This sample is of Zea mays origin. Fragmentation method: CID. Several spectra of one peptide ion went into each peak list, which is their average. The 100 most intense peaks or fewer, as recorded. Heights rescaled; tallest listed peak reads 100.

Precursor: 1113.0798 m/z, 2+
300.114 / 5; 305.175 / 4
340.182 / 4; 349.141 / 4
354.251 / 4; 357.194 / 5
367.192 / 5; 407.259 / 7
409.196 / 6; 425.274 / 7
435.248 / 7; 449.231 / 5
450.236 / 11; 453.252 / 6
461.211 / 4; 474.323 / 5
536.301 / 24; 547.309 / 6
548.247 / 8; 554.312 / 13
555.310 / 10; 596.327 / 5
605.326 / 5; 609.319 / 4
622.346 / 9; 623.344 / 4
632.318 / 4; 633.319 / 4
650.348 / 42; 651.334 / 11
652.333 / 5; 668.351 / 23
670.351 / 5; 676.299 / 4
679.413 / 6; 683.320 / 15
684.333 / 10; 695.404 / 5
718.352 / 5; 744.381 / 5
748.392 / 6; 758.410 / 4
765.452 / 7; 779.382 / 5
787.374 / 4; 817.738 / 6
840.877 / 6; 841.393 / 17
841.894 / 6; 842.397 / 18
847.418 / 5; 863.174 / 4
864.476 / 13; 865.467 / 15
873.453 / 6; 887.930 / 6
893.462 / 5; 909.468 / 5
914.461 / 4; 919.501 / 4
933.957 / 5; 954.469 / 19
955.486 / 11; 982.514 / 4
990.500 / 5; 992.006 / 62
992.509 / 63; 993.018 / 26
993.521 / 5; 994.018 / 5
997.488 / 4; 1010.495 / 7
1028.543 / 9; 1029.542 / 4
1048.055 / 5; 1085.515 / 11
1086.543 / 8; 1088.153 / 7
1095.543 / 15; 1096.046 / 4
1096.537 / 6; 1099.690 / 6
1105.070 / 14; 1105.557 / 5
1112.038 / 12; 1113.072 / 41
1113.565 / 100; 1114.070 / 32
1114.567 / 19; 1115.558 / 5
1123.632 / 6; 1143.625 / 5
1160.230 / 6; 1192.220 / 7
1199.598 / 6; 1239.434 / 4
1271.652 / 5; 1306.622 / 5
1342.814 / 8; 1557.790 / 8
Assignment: ELPITNPVYLMLGTSFGSSAK
Confidence: confident, 99%
Alternatives: none found
Mods: none
Order not shown by the fragments: E1-L2, I4-T5, P7-V8, Y9-L10, G13-T14, S15-F16, G17-S18, S19-K21
Annotated peaks:
  305.175 y3
  340.182 b3
  425.274 internal LPIT
  435.248 b4-H2O
  449.231 y5
  536.301 b5-H2O
  554.312 b5
  622.346 internal PITNPV
  623.344 internal PITNPV+i
  650.348 b6-H2O
  651.334 b6-NH3
  652.333 b6-NH3+i
  668.351 b6
  683.320 y7
  684.333 y7+i
  748.392 b7-NH3
  779.382 y15²⁺
  841.393 y9
  842.397 y9+i
  864.476 b8
  954.469 y10
  955.486 y10+i
  992.006 y19²⁺
  992.509 y19²⁺+i
  993.018 y19²⁺+2i
  993.521 y19²⁺+3i
  1010.495 b9-NH3
  1085.515 y11
  1113.072 p²⁺
  1113.565 p²⁺+i
  1114.070 p²⁺+2i
  1114.567 p²⁺+3i
  1271.652 b11
  1557.790 y15